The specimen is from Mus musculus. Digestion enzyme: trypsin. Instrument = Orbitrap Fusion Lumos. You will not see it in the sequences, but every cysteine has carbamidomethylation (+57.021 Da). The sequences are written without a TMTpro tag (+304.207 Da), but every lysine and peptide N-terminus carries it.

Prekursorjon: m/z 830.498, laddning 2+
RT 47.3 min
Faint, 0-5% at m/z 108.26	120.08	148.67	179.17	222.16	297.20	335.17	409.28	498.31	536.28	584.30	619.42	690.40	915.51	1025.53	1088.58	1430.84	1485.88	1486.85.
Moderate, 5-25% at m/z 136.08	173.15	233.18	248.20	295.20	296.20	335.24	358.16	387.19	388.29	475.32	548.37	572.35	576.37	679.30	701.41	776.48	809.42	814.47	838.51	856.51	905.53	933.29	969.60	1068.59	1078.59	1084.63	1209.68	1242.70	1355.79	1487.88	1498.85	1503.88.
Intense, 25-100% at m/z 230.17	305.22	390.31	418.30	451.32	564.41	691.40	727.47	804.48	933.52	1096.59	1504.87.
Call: LGTDLEYLK (99%)
Chemical formula: C64[13C]14H128N12[15N]4O22
Matched intensity: 71%
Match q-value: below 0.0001
Protein: UDP-N-acetylglucosamine--peptide N-acetylglucosaminyltransferase 110 kDa subunit (Ogt, Q8CGY8)
Species: Mus musculus
Precursor neutral mass: 1658.981 Da
Residues the ladder does not order: none
Ion assignments:
| m/z | ion |
|---|---|
| 451.32 | y1 |
| 564.41 | y2 |
| 727.47 | y3 |
| 856.51 | y4 |
| 969.60 | y5 |
| 1084.63 | y6 |
| 1242.70 | y8 |
| 418.30 | b1 |
| 475.32 | b2 |
| 576.37 | b3 |
| 691.40 | b4 |
| 804.48 | b5 |
| 933.52 | b6 |
| 1096.59 | b7 |
| 1209.68 | b8 |
| 838.51 | y4-18 |
| 915.51 | b6-18 |
| 1078.59 | b7-18 |
| 390.31 | a1 |
| 548.37 | a3 |
| 776.48 | a5 |
| 905.53 | a6 |
| 1068.59 | a7 |
| 358.16 | int. DLE |
| 387.19 | int. GTDL |
| 136.08 | immonium Y |
| 305.22 | intact tag |